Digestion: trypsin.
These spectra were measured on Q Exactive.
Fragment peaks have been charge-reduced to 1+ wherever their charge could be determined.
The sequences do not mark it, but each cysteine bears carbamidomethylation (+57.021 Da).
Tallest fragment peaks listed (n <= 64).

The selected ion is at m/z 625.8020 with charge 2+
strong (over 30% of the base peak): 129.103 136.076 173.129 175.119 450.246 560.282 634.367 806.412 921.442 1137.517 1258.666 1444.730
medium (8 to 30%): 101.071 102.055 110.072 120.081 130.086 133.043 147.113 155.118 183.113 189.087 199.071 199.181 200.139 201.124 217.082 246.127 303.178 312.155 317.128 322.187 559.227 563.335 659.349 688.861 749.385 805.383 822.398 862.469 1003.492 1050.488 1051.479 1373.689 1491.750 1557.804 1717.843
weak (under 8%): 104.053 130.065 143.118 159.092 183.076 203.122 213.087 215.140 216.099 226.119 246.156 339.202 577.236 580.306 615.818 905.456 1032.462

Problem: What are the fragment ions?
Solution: 175.119 [y1 +R]; 303.178 [y2 +Q]; 450.246 [y3 +F]; 563.335 [y4 +I]; 634.367 [y5 +A]; 806.412 [y7 +GD]; 921.442 [y8 +D]; 1050.488 [y9 +E]; 1137.517 [y10 +S]; 201.124 [b2 +LS]; 183.113 [b2-H2O]; 312.155 [b3-H2O]; 173.129 [a2]; 101.071 [imm(Q)]; 102.055 [imm(E)]; 120.081 [imm(F)]

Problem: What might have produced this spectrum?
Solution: LSEDGDAIFQR
Probability correct: 99%
Could also be: none in contention

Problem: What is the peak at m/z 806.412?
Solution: m/z 806.412 is assigned as y7, that is, the last 7 residues (GDAIFQR), charge 1+.

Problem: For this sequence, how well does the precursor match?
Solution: The mass error is -3.5 ppm, as the calculated m/z is 625.8042.

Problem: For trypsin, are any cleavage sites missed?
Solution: Zero missed sites.

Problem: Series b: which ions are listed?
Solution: b2.